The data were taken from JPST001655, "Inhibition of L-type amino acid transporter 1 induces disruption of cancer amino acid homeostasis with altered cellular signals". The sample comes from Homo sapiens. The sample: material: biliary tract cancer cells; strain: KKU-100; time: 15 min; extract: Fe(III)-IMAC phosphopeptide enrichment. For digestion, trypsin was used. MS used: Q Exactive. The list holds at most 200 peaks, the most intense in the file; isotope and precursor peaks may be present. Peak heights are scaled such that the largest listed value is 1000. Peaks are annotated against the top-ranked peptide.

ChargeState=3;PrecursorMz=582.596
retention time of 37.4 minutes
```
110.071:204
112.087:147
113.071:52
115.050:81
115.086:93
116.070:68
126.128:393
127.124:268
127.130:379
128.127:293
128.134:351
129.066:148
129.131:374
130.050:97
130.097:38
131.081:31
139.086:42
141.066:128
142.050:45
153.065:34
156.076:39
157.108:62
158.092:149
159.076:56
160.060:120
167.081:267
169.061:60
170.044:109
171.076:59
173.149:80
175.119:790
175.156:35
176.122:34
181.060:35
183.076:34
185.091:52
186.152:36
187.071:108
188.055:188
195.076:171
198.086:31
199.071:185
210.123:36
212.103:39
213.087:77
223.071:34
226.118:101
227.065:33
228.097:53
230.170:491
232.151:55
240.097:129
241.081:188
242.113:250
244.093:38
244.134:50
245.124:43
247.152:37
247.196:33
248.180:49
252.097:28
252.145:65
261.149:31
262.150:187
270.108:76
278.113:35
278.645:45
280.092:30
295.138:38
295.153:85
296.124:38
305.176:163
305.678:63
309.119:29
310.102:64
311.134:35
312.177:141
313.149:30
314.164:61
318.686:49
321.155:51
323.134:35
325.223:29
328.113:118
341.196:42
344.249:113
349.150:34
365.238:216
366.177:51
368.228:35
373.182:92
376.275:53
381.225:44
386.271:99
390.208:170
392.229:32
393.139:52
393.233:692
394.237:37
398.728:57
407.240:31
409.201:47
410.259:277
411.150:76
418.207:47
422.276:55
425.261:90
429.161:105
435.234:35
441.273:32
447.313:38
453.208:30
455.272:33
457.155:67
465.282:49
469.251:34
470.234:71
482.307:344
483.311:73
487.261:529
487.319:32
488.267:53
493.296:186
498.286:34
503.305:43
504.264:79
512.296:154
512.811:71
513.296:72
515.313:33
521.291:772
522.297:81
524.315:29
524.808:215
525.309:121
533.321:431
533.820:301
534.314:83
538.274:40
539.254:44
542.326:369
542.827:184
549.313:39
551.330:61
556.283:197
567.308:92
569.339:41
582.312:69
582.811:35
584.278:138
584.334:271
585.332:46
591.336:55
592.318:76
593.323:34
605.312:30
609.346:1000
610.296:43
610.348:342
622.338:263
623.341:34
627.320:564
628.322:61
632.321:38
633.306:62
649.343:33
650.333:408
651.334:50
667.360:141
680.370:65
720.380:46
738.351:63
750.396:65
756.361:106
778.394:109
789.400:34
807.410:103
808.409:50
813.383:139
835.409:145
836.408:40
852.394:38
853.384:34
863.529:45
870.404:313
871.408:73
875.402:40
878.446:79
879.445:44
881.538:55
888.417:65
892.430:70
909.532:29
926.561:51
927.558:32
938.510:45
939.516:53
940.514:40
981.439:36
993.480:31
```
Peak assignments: imm. R-NH3 = 112.087, reporter ion = 126.128, reporter ion = 127.124, reporter ion = 127.130, reporter ion = 128.127, reporter ion = 128.134, reporter ion = 129.131, y1-H2O = 157.108, y1-NH3 = 158.092, y1 = 175.119, y1 13C = 176.122, whole tag = 230.170, int(GGE) = 244.093, y4 2+ = 244.134, y2-NH3 = 245.124, y2 = 262.150, y5-H3PO4 2+ = 278.645, int(PQS-H2O) = 295.138, int(PQS) = 313.149, y6-H3PO4 2+ = 314.164, a1 = 365.238, y3-NH3 = 373.182, y3 = 390.208, b1 = 393.233, b1 13C = 394.237, y4-H2O = 469.251, y4-NH3 = 470.234, y4 = 487.261, y4 13C = 488.267, a2 = 493.296, b2-NH3 = 504.264, b2 = 521.291, b2 13C = 522.297, y5-H3PO4 = 556.283, a3 = 622.338, a3 13C = 623.341, y6-H3PO4 = 627.320, y6-H3PO4 13C = 628.322, b3-H2O = 632.321, b3-NH3 = 633.306, b3 = 650.333, b3 13C = 651.334, a4 = 750.396, y7-H3PO4 = 756.361, b4 = 778.394, y8-H3PO4 = 813.383, b5 = 835.409, b5 13C = 836.408, y9-H3PO4 = 870.404, y9-H3PO4 13C = 871.408, b6-NH3 = 875.402, b6 = 892.430
Interpretation: (+229.16)-YQEQGGEAS(+79.97)PQSR
Match confidence: near certain, 99%
Modified residues: a TMT 6/10/11-plex tag on the N-terminus and phosphorylation on S9 | Molecular formula: C66[13C]4H110N20[15N]O29P | Monoisotopic mass: 1744.7620 Da | Intensity explained: 44% | Bonds covered: 10 of 12